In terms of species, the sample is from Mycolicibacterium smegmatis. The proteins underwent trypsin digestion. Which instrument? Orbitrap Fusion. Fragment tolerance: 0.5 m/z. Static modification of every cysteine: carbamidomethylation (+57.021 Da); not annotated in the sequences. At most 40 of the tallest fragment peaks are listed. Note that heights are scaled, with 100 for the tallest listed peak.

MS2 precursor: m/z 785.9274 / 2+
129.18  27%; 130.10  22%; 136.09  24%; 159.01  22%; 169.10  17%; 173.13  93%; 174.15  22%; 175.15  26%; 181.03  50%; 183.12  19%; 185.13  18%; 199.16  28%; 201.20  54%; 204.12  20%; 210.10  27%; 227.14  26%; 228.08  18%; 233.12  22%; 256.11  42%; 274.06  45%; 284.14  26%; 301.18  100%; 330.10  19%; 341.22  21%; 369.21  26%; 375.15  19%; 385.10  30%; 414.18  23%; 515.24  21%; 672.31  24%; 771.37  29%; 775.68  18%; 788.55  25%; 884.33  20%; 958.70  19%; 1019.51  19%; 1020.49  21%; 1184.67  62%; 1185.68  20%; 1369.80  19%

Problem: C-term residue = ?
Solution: K = lysine.

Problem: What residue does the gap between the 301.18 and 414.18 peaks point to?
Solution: Gap 113.00: leucine or isoleucine (L/I), residue mass 113.08.

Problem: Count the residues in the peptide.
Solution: 15 residues in total.

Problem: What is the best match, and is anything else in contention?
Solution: ESGLPEGLFQVLPGK (prob. 0.99)

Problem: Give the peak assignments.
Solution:
204.12 → y2
301.18 → y3
414.18 → y4
788.55 → y7
958.70 → y9
1184.67 → y11
274.06 → b3
129.18 → y1-H2O
284.14 → y3-NH3
771.37 → y7-NH3
199.16 → b2-H2O
256.11 → b3-H2O
369.21 → b4-H2O
1185.68 → y11 iso1

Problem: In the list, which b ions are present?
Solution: b3.

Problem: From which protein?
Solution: Aldehyde dehydrogenase (MSMEG_2597, A0QVJ6), residues 172 to 186.

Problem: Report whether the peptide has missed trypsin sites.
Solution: No, none.